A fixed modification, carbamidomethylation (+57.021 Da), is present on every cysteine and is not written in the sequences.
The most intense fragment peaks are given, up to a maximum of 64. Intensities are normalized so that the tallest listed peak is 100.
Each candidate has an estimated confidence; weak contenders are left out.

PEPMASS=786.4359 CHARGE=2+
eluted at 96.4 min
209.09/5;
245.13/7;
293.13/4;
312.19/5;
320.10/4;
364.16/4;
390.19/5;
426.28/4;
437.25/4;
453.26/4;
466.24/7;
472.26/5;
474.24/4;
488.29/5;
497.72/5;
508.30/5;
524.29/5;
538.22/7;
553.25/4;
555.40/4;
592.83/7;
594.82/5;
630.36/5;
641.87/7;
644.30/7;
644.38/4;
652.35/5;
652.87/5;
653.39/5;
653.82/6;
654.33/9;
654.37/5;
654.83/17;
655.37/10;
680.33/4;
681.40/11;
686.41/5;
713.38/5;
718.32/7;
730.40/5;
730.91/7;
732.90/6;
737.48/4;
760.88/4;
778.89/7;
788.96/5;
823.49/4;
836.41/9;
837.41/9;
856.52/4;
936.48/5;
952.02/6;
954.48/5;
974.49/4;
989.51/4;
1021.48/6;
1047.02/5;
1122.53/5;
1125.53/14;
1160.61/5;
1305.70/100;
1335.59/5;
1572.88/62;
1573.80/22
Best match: IPELLAVGVVDSMTK (confidence 60%); other (confidence 40%)
What each peak is: {"y4": 466.24, "y6": 680.33, "y8": 836.41, "y8 M+1": 837.41, "y10-NH3": 989.51}

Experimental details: This sample is of Rattus norvegicus origin. Recorded for this sample: material: microglia sorted from substantia nigra; extract: tryptic peptides (SP3). The proteins underwent trypsin digestion. The data come from timsTOF Pro 2.